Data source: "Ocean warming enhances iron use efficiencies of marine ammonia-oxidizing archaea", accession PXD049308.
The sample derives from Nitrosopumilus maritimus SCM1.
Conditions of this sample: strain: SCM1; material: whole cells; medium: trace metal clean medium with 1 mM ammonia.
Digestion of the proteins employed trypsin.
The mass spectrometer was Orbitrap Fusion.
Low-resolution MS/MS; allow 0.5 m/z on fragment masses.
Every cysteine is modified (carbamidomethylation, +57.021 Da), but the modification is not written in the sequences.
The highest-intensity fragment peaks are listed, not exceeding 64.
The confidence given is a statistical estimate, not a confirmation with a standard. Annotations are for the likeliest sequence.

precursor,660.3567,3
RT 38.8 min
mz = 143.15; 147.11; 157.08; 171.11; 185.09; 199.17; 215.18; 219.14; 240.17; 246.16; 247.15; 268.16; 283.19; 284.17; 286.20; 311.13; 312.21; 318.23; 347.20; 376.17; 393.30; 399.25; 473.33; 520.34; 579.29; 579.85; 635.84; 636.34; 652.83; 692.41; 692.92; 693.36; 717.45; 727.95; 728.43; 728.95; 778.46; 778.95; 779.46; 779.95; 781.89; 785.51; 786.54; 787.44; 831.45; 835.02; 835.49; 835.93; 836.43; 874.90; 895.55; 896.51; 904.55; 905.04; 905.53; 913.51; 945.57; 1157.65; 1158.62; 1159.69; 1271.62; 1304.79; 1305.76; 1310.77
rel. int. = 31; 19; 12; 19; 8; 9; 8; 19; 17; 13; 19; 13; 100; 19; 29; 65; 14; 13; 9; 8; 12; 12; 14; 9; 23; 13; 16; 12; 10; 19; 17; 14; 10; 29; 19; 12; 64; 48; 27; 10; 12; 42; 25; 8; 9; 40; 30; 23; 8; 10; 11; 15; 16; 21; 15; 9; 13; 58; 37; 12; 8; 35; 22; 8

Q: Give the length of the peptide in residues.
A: Peptide length = 17 residues.

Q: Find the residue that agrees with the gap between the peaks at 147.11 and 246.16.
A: They sit 99.05 apart, and that matches valine (V) (residue mass 99.07).

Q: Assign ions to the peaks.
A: 147.11 is y1 | 246.16 is y2 | 945.57 is y8 | 473.33 is y8++ | 1157.65 is y10 | 579.29 is y10++ | 635.84 is y11++ | 692.41 is y12++ | 727.95 is y13++ | 778.46 is y14++ | 835.02 is y15++ | 311.13 is b2 | 283.19 is a2 | 1158.62 is y10 isotope

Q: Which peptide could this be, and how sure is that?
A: YFITAIIPDAREDEVVK [99%]

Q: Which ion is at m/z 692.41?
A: The peak at m/z 692.41 is assigned to y12++, which represents the last 12 residues (IIPDAREDEVVK), charge 2+.

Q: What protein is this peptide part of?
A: Nitrogen regulatory protein P-II (Nmar_0587, A9A354), residues 61 to 77.

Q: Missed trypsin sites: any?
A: n = 1; after R11.

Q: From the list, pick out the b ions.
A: b2.